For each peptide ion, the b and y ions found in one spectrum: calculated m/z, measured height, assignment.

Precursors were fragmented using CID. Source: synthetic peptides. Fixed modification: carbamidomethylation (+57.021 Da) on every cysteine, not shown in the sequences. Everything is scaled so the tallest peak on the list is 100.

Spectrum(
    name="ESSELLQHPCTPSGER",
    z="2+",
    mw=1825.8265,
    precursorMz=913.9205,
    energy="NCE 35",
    ms2=[
    (1652.722, 4, "b15"),
    (1394.685, 2, "y12"),
    (1282.573, 10, "b11"),
    (1281.600, 11, "y11"),
    (1181.526, 4, "b10"),
    (1168.516, 22, "y10"),
    (1040.458, 74, "y9"),
    (924.442, 19, "b8"),
    (903.399, 100, "y8"),
    (849.399, 11, "y15++"),
    (806.346, 11, "y7"),
    (787.383, 6, "b7"),
    (762.367, 3, "y13++"),
    (697.846, 10, "y12++"),
    (659.325, 4, "b6"),
    (646.315, 6, "y6"),
    (641.790, 14, "b11++"),
    (546.241, 4, "b5"),
    (545.268, 18, "y5"),
    (520.733, 2, "y9++"),
    (511.251, 3, "b9++")
]
)

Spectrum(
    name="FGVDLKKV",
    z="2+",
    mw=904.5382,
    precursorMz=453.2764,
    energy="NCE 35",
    ms2=[
    (788.466, 30, "b7"),
    (758.477, 40, "y7"),
    (701.456, 36, "y6"),
    (660.372, 19, "b6"),
    (602.387, 99, "y5"),
    (532.277, 24, "b5"),
    (487.360, 54, "y4"),
    (419.193, 49, "b4"),
    (394.737, 100, "b7++"),
    (379.742, 61, "y7++"),
    (374.276, 23, "y3"),
    (351.231, 49, "y6++"),
    (330.689, 4, "b6++"),
    (304.166, 20, "b3"),
    (301.697, 3, "y5++"),
    (246.181, 39, "y2"),
    (205.097, 59, "b2")
]
)

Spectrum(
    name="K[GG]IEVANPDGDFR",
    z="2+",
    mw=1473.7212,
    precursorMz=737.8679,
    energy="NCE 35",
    ms2=[
    (1300.617, 4, "b11"),
    (1232.591, 4, "y11"),
    (1153.548, 33, "b10"),
    (1119.506, 76, "y10"),
    (1038.521, 1, "b9"),
    (990.464, 46, "y9"),
    (981.500, 12, "b8"),
    (891.396, 60, "y8"),
    (866.473, 2, "b7"),
    (820.358, 47, "y7"),
    (769.420, 38, "b6"),
    (706.315, 100, "y6"),
    (655.377, 31, "b5"),
    (650.812, 3, "b11++"),
    (616.799, 6, "y11++"),
    (609.263, 13, "y5"),
    (584.340, 33, "b4"),
    (577.278, 2, "b10++"),
    (560.257, 2, "y10++"),
    (495.736, 2, "y9++"),
    (494.236, 17, "y4"),
    (491.254, 3, "b8++"),
    (485.272, 21, "b3"),
    (437.214, 2, "y3"),
    (410.683, 3, "y7++"),
    (356.229, 18, "b2"),
    (353.661, 3, "y6++"),
    (322.187, 46, "y2")
]
)

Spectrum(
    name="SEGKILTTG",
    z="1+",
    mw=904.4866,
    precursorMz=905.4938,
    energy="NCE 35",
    ms2=[
    (830.462, 100, "b8"),
    (729.414, 84, "b7"),
    (689.419, 26, "y7"),
    (632.398, 6, "y6"),
    (628.366, 77, "b6"),
    (515.282, 59, "b5"),
    (504.303, 3, "y5"),
    (402.198, 17, "b4")
]
)

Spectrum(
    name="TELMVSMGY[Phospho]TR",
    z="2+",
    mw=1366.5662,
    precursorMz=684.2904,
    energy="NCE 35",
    ms2=[
    (1193.462, 6, "b10"),
    (1137.483, 13, "y9"),
    (1092.414, 9, "b9"),
    (1024.399, 28, "y8"),
    (893.359, 42, "y7"),
    (849.384, 10, "b8"),
    (794.290, 100, "y6"),
    (792.363, 21, "b7"),
    (707.258, 19, "y5"),
    (661.323, 60, "b6"),
    (633.767, 11, "y10++"),
    (576.218, 65, "y4"),
    (574.291, 47, "b5"),
    (569.245, 38, "y9++"),
    (519.196, 18, "y3"),
    (512.703, 6, "y8++"),
    (475.222, 25, "b4"),
    (447.183, 5, "y7++"),
    (397.649, 4, "y6++"),
    (354.133, 2, "y5++"),
    (344.182, 20, "b3"),
    (276.167, 8, "y2"),
    (231.098, 12, "b2")
]
)

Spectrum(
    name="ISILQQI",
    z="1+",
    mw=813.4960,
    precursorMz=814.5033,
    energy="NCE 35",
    ms2=[
    (701.419, 3, "y6"),
    (683.409, 100, "b6"),
    (614.387, 10, "y5"),
    (555.350, 14, "b5"),
    (501.303, 13, "y4"),
    (427.292, 41, "b4"),
    (388.219, 21, "y3"),
    (314.207, 37, "b3"),
    (260.160, 3, "y2")
]
)

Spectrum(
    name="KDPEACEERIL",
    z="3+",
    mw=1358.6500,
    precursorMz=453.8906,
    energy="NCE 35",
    ms2=[
    (830.335, 2, "b7"),
    (819.403, 1, "y6"),
    (701.292, 6, "b6"),
    (659.372, 36, "y5"),
    (616.285, 28, "y10++"),
    (614.785, 100, "b10++"),
    (558.243, 25, "b9++"),
    (541.262, 19, "b5"),
    (530.330, 30, "y4"),
    (510.245, 2, "y8++"),
    (480.192, 11, "b8++"),
    (470.225, 8, "b4"),
    (445.724, 7, "y7++"),
    (415.671, 16, "b7++"),
    (410.205, 24, "y6++"),
    (401.287, 25, "y3"),
    (351.150, 48, "b6++"),
    (330.190, 7, "y5++"),
    (271.134, 4, "b5++"),
    (265.668, 2, "y4++"),
    (245.186, 3, "y2"),
    (244.129, 2, "b2"),
    (132.102, 2, "y1")
]
)

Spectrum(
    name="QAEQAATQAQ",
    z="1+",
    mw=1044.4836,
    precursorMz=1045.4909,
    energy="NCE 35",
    ms2=[
    (899.422, 100, "b9"),
    (828.385, 48, "b8"),
    (717.353, 3, "y7"),
    (700.326, 42, "b7"),
    (599.278, 2, "b6"),
    (528.241, 5, "b5"),
    (457.204, 2, "b4")
]
)